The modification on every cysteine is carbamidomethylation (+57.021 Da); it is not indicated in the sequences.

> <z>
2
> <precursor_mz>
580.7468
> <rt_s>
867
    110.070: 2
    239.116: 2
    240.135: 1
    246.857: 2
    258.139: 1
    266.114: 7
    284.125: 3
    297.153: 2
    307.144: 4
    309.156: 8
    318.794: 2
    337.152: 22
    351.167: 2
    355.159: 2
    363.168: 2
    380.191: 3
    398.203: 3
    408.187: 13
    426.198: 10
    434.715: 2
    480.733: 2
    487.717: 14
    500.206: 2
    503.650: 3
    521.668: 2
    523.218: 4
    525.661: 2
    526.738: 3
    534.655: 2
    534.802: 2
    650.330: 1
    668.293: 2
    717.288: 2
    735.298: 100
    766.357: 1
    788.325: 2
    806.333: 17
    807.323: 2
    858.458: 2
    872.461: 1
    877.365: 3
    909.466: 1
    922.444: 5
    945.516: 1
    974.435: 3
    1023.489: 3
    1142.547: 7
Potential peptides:
1. EGPAAPDTDCK, firm
Mods: only the fixed ones
Monoisotopic mass: 1159.4816 Da
Mass error: -2.2 ppm
Explained intensity: 75%
Bonds covered: 6 of 10
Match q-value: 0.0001
Source protein: Tetraspanin-8 like (CEY00_Acc21871, A0A2R6PRT6)
Position in protein: 190-200
Order not fixed by the main ion series: E1-G2, P6-D7, T8-D9, C10-K11
Annotated peaks: 307.14 = y2 | 523.22 = y4 | 735.30 = y6 | 806.33 = y7 | 877.37 = y8 | 974.44 = y9 | 487.72 = y9^2 | 284.13 = b3 | 355.16 = b4 | 426.20 = b5 | 717.29 = y6-H2O | 788.33 = y7-H2O | 266.11 = b3-H2O | 337.15 = b4-H2O | 408.19 = b5-H2O | 398.20 = a5 | 240.14 = int(PAA)

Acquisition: This sample is of Actinidia chinensis origin. Conditions of this sample: material: extracellular vesicles from pollen; treatment: germinated pollen; medium: germination medium (10% sucrose, boric acid, calcium nitrate). The protease here was trypsin. Spectra were acquired on TripleTOF 6600.